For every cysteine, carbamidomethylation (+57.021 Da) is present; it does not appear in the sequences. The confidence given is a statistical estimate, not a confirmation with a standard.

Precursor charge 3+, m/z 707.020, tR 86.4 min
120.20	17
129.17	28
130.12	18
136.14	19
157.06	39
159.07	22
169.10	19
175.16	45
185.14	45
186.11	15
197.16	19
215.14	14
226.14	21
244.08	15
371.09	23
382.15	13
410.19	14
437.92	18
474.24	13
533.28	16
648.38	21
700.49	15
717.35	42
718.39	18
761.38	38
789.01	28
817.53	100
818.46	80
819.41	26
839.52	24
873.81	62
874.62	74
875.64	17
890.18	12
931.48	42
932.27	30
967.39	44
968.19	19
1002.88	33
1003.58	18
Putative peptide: VGSPTFGQWDAVLLDDKDR
Posterior probability: 99%
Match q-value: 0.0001 | Protein: dTDP-4-dehydrorhamnose 3,5-epimerase (rmlC, A0QSK5) | Position in protein: 90-108 | Protein's organism: Mycolicibacterium smegmatis | Residues whose order the peaks leave open: V1-G2, F6-V12, D16-D18
Ion assignments:
120.20	17 imm. F
129.17	28 a2
130.12	18 unknown
136.14	19 unknown
157.06	39 b2
159.07	22 imm. W
169.10	19 unknown
175.16	45 y1
185.14	45 unknown
186.11	15 unknown
197.16	19 unknown
215.14	14 unknown
226.14	21 b3-H2O
244.08	15 b3
371.09	23 unknown
382.15	13 unknown
410.19	14 unknown
437.92	18 y7++
474.24	13 unknown
533.28	16 y4
648.38	21 y5
700.49	15 unknown
717.35	42 unknown
718.39	18 unknown
761.38	38 y6
789.01	28 unknown
817.53	100 unknown
818.46	80 unknown
819.41	26 unknown
839.52	24 y14++
873.81	62 unknown
874.62	74 y7
875.64	17 y7 iso1
890.18	12 y15++
931.48	42 unknown
932.27	30 unknown
967.39	44 unknown
968.19	19 unknown
1002.88	33 unknown
1003.58	18 unknown

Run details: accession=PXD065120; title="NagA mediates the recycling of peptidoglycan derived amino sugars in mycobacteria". The sample was prepared from Mycolicibacterium smegmatis. Conditions of this sample: material: whole cells; medium: Middlebrook 7H9; time: mid-exponential phase (OD600 0.8); genotype: nagA deletion mutant. Protein cleavage by trypsin. Which instrument? Orbitrap Fusion. Fragment masses are of low resolution, good to about 0.5 m/z.